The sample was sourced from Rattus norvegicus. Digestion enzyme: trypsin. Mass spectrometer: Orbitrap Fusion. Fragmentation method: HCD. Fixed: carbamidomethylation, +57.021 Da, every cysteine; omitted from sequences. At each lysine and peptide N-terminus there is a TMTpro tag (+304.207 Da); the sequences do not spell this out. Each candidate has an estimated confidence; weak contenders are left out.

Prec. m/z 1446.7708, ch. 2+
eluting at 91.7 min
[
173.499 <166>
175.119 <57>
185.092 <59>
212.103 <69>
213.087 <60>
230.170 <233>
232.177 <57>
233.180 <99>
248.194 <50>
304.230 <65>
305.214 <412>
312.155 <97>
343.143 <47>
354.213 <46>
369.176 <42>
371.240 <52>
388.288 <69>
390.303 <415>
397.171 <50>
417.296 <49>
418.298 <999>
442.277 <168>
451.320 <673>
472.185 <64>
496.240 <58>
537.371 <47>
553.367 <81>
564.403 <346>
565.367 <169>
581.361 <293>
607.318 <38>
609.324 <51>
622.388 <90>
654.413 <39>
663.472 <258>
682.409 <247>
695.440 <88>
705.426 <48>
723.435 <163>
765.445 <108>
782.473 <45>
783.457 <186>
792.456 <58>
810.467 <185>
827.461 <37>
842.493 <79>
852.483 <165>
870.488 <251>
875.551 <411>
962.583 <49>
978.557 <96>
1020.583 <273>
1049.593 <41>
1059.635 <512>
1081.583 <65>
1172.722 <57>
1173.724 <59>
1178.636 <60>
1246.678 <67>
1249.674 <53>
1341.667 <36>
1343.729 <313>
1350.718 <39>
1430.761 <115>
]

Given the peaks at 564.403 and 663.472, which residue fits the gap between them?
The observed gap, 99.069, agrees with the residue mass of valine (V), 99.068.

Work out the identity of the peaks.
ion	m/z
y1 +K	451.32
y2 +L	564.40
y3 +V	663.47
y5 +PD	875.55
y6 +S	962.58
y7 +P	1059.64
y8 +L	1172.72
b1 +L	418.30
b2 +Y	581.36
b3 +T	682.41
b4 +T	783.46
b5 +S	870.49
b7 +PN	1081.58
b9 +ME	1341.67
b4-H2O	765.45
b5-H2O	852.48
a1	390.30
a2	553.37
a3	654.41
a5	842.49
int(SP)	185.09
int(PN)	212.10
int(PD)	213.09
int(PDV)	312.16
int(PNM)	343.14
int(PSPD)	397.17
int(PNME)	472.19
int(PSPDV)	496.24
int(PSPDVL)	609.32
cleaved tag	305.21
y8 isotope	1173.72

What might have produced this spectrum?
LYTTSPNMEESYLPSPDVLK (highly likely, 90%)
Likely co-fragmented peptide: LFGTSPAAEATISPPEPAPALEAPVR, 2+, precursor 1447.28. Ions: y1 175.12, y3 371.24, y4 442.28, b2 565.37, b3 622.39, b4 723.44, b5 810.47, b7 978.56, y10 1020.58, b8 1049.59, b9 1178.64, y12 1246.68, b10 1249.67, y13 1343.73, b11 1350.72, y14 1430.76